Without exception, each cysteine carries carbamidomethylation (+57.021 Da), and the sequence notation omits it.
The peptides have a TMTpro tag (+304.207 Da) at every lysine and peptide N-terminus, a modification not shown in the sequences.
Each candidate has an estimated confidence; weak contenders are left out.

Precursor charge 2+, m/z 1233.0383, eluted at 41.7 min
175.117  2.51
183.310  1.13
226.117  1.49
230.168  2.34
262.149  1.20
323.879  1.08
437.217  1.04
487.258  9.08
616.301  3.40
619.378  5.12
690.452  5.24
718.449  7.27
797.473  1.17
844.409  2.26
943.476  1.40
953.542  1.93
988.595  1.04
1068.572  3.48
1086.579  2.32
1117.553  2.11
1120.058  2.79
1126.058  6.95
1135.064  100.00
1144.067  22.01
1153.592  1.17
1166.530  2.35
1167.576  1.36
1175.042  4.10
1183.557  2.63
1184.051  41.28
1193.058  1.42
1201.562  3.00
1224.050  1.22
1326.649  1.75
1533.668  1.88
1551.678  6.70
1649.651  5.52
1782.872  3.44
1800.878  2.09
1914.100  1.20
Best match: ASRVPS(+79.97)S(+79.97)DEEVVEEPQSR [high, 99%]
PTMs: phosphorylation on S6 and phosphorylation on S7 | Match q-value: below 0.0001 | Organism: Homo sapiens | Neutral mass: 2464.062 Da
Assignments: y1 (175.12), y2 (262.15), y4 (487.26), y5 (616.30), y7 (844.41), y8 (943.48), y10 (1201.56), b3 (619.38), b4 (718.45), y10-H2O (1183.56), y14-H3PO4 (1649.65), b8-H3PO4 (1166.53), a4 (690.45), p-H3PO4 2+ (1184.05)

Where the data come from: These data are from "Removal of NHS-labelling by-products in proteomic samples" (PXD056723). The study covers Homo sapiens and Bos taurus. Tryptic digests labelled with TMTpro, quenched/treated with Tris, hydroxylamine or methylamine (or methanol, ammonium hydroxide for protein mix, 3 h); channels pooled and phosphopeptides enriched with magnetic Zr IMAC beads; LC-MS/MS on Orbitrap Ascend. Conditions of this sample: strain: Expi293; material: cell line tryptic peptides; treatment: pooled quench conditions; extract: phosphopeptide enriched (Zr IMAC); pooled channels: Tris, hydroxylamine, methylamine quench. The sample was digested using trypsin. The fragmentation method was HCD, and the measurements were made on Orbitrap Ascend.